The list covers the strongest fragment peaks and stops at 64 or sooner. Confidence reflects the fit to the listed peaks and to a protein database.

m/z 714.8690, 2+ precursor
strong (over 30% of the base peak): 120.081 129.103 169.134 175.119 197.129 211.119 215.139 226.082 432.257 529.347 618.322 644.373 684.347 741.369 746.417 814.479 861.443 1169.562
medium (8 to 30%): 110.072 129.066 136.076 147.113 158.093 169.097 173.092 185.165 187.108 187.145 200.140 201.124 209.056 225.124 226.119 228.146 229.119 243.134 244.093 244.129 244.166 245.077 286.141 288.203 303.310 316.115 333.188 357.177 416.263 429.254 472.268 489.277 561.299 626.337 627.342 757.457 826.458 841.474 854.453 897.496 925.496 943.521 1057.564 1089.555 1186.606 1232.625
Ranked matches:
1. EIENEGLDIQLR: 90%
Elemental formula: C60H101N17O23 | Calculated mass: 1427.7256 Da | Precursor error: -1.5 ppm | Matched intensity: 30% | Backbone bonds with an ion: 10 of 11 | From protein: Protein diaphanous homolog 2 (Diaph2, O70566) | Observed mass: 1427.723 Da
Fragment matches: 175.119 (y1) | 288.203 (y2) | 416.263 (y3) | 529.347 (y4) | 644.373 (y5) | 757.457 (y6) | 814.479 (y7) | 943.521 (y8) | 472.268 (y8²⁺) | 1057.564 (y9) | 1186.606 (y10) | 243.134 (b2) | 158.093 (y1-NH3) | 627.342 (y5-NH3) | 225.124 (b2-H2O) | 215.139 (a2) | 286.141 (int(GLD)) | 357.177 (int(IEN))
Likely also present: ARPFPDGLAEDIDKGEVSAR, 3+, precursor 715.03. Ions: 228.146 (b2) | 333.188 (y3) | 432.257 (y4) | 561.299 (y5) | 618.322 (y6) | 684.347 (b6) | 741.369 (b7) | 746.417 (y7) | 854.453 (b8) | 861.443 (y8) | 925.496 (b9) | 1089.555 (y10) | 1169.562 (b11)

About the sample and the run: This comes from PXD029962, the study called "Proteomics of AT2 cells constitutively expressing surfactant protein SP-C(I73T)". The sample under study is from Mus musculus. Sample details: strain: C57BL/6J; material: isolated lung alveolar type 2 cells; genotype: wild type (WT/CreERT). enzyme=trypsin. Spectra were recorded on Q Exactive HF using HCD fragmentation.